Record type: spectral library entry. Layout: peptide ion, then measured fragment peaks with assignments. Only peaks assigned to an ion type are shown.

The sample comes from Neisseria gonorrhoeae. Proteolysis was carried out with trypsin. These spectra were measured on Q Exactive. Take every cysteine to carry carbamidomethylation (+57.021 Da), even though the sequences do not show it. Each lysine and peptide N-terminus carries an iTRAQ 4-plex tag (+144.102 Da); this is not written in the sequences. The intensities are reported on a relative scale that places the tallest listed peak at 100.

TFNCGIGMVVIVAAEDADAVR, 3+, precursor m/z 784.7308
120.081; 21 imm(F)
145.109; 35 cleaved tag
175.119; 33 y1
246.156; 10 b1
345.225; 17 y3
507.271; 7 b3
531.288; 23 y5
646.314; 12 y6
724.313; 21 b5
775.358; 7 y7
809.416; 6 a6
837.403; 18 b6
846.397; 34 y8
894.430; 100 b7
917.432; 50 y9
1016.510; 24 y10
1025.466; 30 b8
1124.537; 37 b9
1129.595; 7 y11
1223.608; 6 b10
Chance of being right: 99%

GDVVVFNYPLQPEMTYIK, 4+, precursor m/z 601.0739
120.081; 56 imm(F)
136.076; 51 imm(Y)
145.109; 14 cleaved tag
183.149; 19 int(PL-CO)
199.107; 9 int(PE-CO)
211.144; 15 int(PL)
227.103; 18 int(PE)
262.119; 7 int(FN)
291.215; 86 y1
317.158; 52 b2
339.203; 20 int(PLQ)
358.142; 8 int(PEM)
388.231; 7 a3
404.299; 56 y2
416.226; 80 b3
487.303; 10 a4
515.295; 100 b4
567.364; 31 y3
614.363; 69 b5
668.413; 20 y4
761.438; 15 b6
799.453; 16 y5
847.475; 3 a7
875.471; 31 b7
1007.539; 3 y7-H2O
1025.545; 34 y7
1038.539; 7 b8
Chance of being right: 99%

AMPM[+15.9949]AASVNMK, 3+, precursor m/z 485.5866
145.109; 50 cleaved tag
216.147; 10 b1
291.215; 100 y1
316.132; 6 int(PM[+15.9949]A)
347.187; 64 b2
422.256; 33 y2
444.236; 18 b3
519.274; 13 y3-NH3
527.276; 21 b4-CH4SO
536.298; 35 y3
591.275; 42 b4
634.313; 7 a5
662.313; 23 b5
722.398; 24 y5
Chance of being right: 99%